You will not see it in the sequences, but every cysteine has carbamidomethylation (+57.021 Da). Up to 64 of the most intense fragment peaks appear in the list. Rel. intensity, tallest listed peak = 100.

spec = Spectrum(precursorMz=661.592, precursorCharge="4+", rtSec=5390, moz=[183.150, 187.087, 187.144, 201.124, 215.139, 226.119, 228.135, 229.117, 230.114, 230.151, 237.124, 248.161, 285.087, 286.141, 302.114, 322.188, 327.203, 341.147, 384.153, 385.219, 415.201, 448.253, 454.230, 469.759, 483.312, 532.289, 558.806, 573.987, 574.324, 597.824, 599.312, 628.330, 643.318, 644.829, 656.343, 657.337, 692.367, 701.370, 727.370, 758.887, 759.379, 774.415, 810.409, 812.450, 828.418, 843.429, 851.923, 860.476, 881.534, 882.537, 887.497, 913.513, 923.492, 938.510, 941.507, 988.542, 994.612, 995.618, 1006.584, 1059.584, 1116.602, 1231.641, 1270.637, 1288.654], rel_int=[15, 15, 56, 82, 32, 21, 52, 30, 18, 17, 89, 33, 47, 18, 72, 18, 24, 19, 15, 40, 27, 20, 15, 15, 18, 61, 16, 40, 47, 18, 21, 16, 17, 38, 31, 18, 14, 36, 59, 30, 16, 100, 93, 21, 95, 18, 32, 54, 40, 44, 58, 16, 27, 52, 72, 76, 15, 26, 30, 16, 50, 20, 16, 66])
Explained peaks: 248.161 -> y2, 385.219 -> y3, 532.289 -> y4, 774.415 -> y6, 887.497 -> y7, 988.542 -> y8, 1059.584 -> y9, 1116.602 -> y10, 558.806 -> y10^2, 1231.641 -> y11, 1288.654 -> y12, 644.829 -> y12^2, 701.370 -> y13^2, 758.887 -> y14^2, 851.923 -> y15^2, 599.312 -> b6, 656.343 -> b7, 727.370 -> b8, 828.418 -> b9, 941.507 -> b10, 230.151 -> y2-18, 643.318 -> y5-18, 1270.637 -> y12-18, 692.367 -> y13-18^2, 810.409 -> b9-18, 923.492 -> b10-18, 913.513 -> a10, 657.337 -> prec-17^4, 187.144 -> int. TL-28, 201.124 -> int. DL-28, 215.139 -> int. TL, 229.117 -> int. DL, 230.114 -> int. GAT, 286.141 -> int. DLG, 302.114 -> int. WD, 415.201 -> int. LWD
Top hit: KIAGNDGATLWDLGDGATLLEFHTK
Assignment confidence: 99%
Molecular formula: C118H183N31O38
Monoisotopic mass: 2642.3340 Da
Backbone bonds with an ion: 17 of 24
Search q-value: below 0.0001
Observed mass: 2642.339 Da
Order taken from the database: K1-D6, L20-E21, T24-K25

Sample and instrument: The sample was prepared from Myxococcus xanthus DK 1622. Experimental condition: strain: DK1622 derivative. Digested with trypsin. Run on Q Exactive.